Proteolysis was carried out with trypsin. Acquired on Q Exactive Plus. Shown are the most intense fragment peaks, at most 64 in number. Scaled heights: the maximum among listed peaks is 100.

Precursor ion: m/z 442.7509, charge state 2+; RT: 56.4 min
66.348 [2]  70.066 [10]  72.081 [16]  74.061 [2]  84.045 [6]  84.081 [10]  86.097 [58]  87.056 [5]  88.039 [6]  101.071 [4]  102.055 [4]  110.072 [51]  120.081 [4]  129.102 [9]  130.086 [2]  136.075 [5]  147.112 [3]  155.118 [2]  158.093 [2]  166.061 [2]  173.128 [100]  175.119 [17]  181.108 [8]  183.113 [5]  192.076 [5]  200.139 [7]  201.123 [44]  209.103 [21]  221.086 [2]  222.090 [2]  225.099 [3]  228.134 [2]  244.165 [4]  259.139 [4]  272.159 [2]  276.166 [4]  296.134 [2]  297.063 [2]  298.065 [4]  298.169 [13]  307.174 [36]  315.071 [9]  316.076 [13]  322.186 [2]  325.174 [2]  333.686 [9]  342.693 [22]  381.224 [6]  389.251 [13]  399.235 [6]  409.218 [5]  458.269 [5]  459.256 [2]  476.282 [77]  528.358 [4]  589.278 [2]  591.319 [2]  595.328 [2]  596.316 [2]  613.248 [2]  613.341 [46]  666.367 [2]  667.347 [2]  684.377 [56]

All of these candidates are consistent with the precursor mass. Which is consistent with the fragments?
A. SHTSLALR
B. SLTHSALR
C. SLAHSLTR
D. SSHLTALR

C, peptide SLAHSLTR. Looking at matched b and y ions, we get 3 for A, 5 for B, 12 for C and 2 for D.

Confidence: 99%
Assignments: 74.061 imm(T), 86.097 imm(L/I), 110.072 imm(H), 158.093 y1-NH3, 173.128 a2, 175.119 y1, 181.108 internal-AH-CO, 183.113 b2-H2O, 201.123 b2, 209.103 internal-AH, 225.099 internal-HS, 244.165 a3, 259.139 y2-NH3, 272.159 b3, 276.166 y2, 296.134 internal-AHS, 298.169 y5-H2O^2, 307.174 y5^2, 322.186 internal-LAH, 333.686 y6-H2O^2, 342.693 y6^2, 381.224 a4, 389.251 y3, 399.235 y7^2, 409.218 b4, 458.269 y4-H2O, 459.256 y4-NH3, 476.282 y4, 591.319 b6-H2O, 595.328 y5-H2O, 596.316 y5-NH3, 613.341 y5, 666.367 y6-H2O, 667.347 y6-NH3, 684.377 y6